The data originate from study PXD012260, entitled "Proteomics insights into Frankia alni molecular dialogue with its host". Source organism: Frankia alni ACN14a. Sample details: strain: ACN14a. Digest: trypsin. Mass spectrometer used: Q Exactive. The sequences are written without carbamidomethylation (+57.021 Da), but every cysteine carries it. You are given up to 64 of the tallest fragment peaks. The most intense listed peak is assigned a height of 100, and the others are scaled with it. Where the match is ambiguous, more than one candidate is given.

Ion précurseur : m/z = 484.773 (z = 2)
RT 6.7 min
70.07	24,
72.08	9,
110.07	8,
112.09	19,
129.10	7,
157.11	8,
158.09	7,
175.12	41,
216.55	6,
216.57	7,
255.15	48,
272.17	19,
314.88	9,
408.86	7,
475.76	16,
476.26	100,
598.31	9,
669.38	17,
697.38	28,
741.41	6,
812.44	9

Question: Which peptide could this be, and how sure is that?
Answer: RAQANGVPR
Estimated confidence: 0.99
Could also be: none found

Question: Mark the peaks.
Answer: 70.07 (imm. P); 72.08 (imm. V); 112.09 (imm. R-NH3); 157.11 (y1-H2O); 158.09 (y1-NH3); 175.12 (y1); 255.15 (y2-NH3); 272.17 (y2); 475.76 (p-H2O++); 476.26 (p-NH3++); 598.31 (b6); 669.38 (a7); 697.38 (b7); 741.41 (y7); 812.44 (y8)

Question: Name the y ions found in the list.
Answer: y1, y2, y7 and y8.

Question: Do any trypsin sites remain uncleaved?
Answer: Missed cleavage count: 1; located after R1.